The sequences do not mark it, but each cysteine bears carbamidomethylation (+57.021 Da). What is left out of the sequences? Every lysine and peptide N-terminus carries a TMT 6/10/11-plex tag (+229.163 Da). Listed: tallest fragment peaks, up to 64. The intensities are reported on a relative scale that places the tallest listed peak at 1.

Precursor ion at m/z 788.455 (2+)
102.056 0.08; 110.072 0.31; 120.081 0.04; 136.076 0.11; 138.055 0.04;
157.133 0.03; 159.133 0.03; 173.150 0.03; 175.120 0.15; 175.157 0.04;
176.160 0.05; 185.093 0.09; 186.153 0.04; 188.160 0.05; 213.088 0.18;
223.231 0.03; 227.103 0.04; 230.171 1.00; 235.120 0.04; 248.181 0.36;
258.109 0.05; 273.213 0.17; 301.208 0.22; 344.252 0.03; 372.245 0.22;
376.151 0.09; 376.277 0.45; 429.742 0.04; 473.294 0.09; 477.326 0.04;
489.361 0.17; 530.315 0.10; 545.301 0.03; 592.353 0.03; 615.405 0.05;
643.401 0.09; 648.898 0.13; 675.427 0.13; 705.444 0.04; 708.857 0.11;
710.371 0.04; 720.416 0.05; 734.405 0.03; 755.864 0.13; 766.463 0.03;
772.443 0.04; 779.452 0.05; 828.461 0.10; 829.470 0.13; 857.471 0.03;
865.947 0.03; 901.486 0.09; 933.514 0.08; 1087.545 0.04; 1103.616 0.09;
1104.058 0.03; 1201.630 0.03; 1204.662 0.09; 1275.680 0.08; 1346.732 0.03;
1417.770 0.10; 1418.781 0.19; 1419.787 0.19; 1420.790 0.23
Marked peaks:
* 376.277 = y1+
* 489.361 = y2+
* 675.427 = y4+
* 933.514 = y6+
* 1103.616 = y8+
* 1204.662 = y9+
* 301.208 = b1+
* 372.245 = b2+
* 473.294 = b3+
* 530.315 = b4+
* 643.401 = b5+
* 772.443 = b6+
* 901.486 = b7+
* 1087.545 = b9+
* 273.213 = a1+
* 344.252 = a2+
* 615.405 = a5+
* 779.452 = precursor-H2O++
* 102.056 = imm. E
* 230.171 = cleaved tag
Hits:
1) AATGIEEGELK	99%
Formula: C63[13C]8H120N14[15N]2O23
Matched intensity: 47%
Cleavages seen: 9 of 10
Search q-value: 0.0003
Protein's organism: Oreochromis niloticus

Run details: Material from Oreochromis niloticus niloticus was analysed. Tissue lysis in urea/SDS, reduction, alkylation, trypsin digestion, TMT labelling, pooling, high-pH reversed-phase fractionation, then nanoLC C18 with Q Exactive MS/MS (m/z 350-1300). Recorded for this sample: fraction: 5. Digested with trypsin. Fragmentation was carried out by HCD, with Q Exactive as the instrument.